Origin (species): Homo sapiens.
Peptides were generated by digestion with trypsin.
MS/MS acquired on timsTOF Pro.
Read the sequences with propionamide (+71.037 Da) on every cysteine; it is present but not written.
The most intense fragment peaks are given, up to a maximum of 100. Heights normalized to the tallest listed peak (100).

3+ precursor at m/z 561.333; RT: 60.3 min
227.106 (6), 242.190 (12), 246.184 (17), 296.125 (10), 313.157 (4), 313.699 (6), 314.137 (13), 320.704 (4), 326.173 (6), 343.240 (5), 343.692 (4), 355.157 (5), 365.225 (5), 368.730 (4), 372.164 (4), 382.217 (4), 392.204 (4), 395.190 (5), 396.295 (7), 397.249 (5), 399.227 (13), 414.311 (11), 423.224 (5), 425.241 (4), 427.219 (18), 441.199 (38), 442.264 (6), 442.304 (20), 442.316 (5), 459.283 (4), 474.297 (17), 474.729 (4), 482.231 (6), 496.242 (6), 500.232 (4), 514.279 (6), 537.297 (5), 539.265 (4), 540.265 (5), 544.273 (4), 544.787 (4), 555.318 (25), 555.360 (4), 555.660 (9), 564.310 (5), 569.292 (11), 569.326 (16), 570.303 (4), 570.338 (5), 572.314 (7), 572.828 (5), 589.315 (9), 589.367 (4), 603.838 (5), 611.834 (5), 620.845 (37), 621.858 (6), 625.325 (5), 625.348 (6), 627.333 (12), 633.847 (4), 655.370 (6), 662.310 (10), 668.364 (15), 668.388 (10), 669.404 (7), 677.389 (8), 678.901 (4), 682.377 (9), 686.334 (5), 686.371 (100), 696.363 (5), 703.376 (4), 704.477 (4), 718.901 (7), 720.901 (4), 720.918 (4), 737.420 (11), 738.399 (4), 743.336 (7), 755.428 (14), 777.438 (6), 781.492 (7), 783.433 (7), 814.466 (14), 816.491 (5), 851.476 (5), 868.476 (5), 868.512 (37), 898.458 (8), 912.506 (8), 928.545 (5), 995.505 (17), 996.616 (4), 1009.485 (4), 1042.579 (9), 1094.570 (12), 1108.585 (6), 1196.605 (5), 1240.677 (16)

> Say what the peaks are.
686.37: y6
441.20: internal PDLD
868.51: b8
620.85: y11²⁺
555.32: prec-H2O³⁺
442.30: b4
427.22: internal LPTD
246.18: y2
474.30: y4
1240.68: y11
668.36: y6-H2O
755.43: b7
814.47: y7
399.23: y7-NH3²⁺
314.14: internal PTD
242.19: b2
737.42: b7-H2O
296.13: internal PTD-H2O
668.39: y12-H2O²⁺
1042.58: y9
589.32: y5
555.66: prec-NH3³⁺
677.39: y12²⁺
718.90: b13²⁺
572.31: y10²⁺
326.17: internal PDL
777.44: y14²⁺
611.83: y11-H2O²⁺
851.48: b8-NH3
540.27: internal PDLDV
320.70: b6²⁺
738.40: b7-NH3
996.62: b9
343.69: y6²⁺
720.90: y13²⁺

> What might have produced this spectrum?
KLSLPTDLKPDLDVK, secure

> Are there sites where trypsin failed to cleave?
Uncut after K1; total 1.

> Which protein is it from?
Syntaxin-binding protein 5 (STXBP5, Q5T5C0), residues 757 to 771.